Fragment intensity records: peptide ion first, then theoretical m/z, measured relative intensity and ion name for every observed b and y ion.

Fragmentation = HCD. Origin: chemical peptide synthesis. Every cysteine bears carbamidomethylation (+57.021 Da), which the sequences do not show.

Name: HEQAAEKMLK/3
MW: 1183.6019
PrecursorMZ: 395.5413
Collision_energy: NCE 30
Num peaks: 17
147.113 799 y1
198.087 40 b3^2+
260.197 320 y2
267.109 579 b2
360.210 60 y6^2+
391.237 450 y3
395.167 799 b3
463.213 220 b8^2+
466.204 999 b4
519.332 230 y4
519.755 130 b9^2+
537.242 490 b5
648.375 360 y5
666.284 430 b6
719.412 200 y6
790.449 60 y7
794.379 150 b7

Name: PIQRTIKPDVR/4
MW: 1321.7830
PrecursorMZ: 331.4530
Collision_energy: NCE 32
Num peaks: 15
175.119 190 y1
211.144 20 b2
243.637 130 y4^2+
248.156 10 b4^2+
274.187 999 y2
298.679 30 b5^2+
307.685 10 y5^2+
389.214 180 y3
409.251 20 y10^3+
486.267 320 y4
495.304 20 b4
556.830 50 y9^2+
596.352 30 b5
614.362 40 y5
828.494 10 y7

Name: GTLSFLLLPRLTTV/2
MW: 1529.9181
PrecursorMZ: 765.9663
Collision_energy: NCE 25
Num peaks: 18
118.086 10 y1
159.076 20 b2
219.134 110 y2
272.160 20 b3
359.193 60 b4
506.261 50 b5
589.367 20 y5
619.345 80 b6
686.420 999 y6
732.429 100 b7
799.504 509 y7
845.513 60 b8
912.588 519 y8
1025.672 280 y9
1172.740 110 y10
1211.751 10 b11
1259.772 100 y11
1312.799 30 b12

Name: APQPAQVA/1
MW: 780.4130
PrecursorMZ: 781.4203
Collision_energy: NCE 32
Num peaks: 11
169.097 110 b2
297.156 999 b3
317.182 90 y3
388.219 20 y4
394.208 120 b4
465.246 180 b5
485.272 779 y5
593.304 270 b6
613.330 50 y6
692.373 190 b7
710.383 70 y7

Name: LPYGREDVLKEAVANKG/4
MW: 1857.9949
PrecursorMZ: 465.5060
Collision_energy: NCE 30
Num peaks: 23
195.111 38 y4^2+
204.134 128 y2
211.144 64 b2
244.645 26 y5^2+
280.164 26 y6^2+
318.177 115 y3
389.214 320 y4
408.732 102 y8^2+
465.274 90 y9^2+
465.738 179 b8^2+
488.283 166 y5
495.939 128 y14^3+
514.809 90 y10^2+
550.293 500 y15^3+
552.630 77 b15^3+
559.320 218 y6
582.644 999 y16^3+
688.362 243 y7
743.405 64 y14^2+
816.457 102 y8
824.936 77 y15^2+
930.468 320 b8
1043.552 38 b9

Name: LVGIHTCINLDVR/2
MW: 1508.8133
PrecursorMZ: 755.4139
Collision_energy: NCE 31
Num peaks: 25
175.119 120 y1
213.160 130 b2
270.181 280 b3
274.187 999 y2
383.265 20 b4
389.214 30 y3
502.298 20 y4
520.324 100 b5
564.285 360 y9^2+
616.341 60 y5
620.827 20 y10^2+
621.372 50 b6
649.338 180 y11^2+
698.872 70 y12^2+
729.425 130 y6
781.403 40 b7
889.456 230 y7
894.487 30 b8
990.504 500 y8
1008.530 30 b9
1121.614 20 b10
1127.563 390 y9
1236.641 200 b11
1240.647 20 y10
1297.668 120 y11

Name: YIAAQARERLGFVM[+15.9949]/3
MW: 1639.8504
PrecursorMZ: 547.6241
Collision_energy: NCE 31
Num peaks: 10
166.053 40 y1
265.122 10 y2
277.155 60 b2
586.830 30 b10^2+
615.341 30 b11^2+
647.340 70 y11^2+
682.859 999 y12^2+
688.875 20 b12^2+
738.397 20 y6
739.401 180 y13^2+